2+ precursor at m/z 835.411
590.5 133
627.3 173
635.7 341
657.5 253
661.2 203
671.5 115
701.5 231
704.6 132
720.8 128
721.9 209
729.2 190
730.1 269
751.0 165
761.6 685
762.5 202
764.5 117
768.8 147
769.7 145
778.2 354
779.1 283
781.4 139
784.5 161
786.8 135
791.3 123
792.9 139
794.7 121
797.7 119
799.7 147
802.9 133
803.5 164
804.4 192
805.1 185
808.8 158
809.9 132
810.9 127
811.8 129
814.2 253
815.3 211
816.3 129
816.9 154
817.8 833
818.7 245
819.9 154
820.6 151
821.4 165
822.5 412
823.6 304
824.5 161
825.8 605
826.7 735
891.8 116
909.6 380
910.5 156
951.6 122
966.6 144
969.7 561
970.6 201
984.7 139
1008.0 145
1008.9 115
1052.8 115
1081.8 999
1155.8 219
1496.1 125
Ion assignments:
590.5: y5-NH3
657.5: y12++
701.5: b6
704.6: y6
761.6: y7
762.5: y7 isotope
826.7: p-H2O++
909.6: b8
910.5: b8 isotope
951.6: y9-H2O
966.6: b9
969.7: y9
970.6: y9 isotope
1155.8: y10
Putative peptide: LNEGTWHAGPLFGDR - 0.98
Modifications: none
Bonds covered: 5 of 14
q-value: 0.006
Precursor neutral mass: 1668.807 Da

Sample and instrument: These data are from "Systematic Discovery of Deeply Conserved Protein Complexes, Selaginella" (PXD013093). The sample comes from Selaginella moellendorffii. Conditions of this sample: run type: fraction series; material: green tissue; extract: native protein extract, size exclusion chromatography; fraction: SEC fraction 26. Digestion: trypsin. Mass spectrometer used: Orbitrap Fusion Lumos. MS2 resolution: low (0.5 m/z tolerance).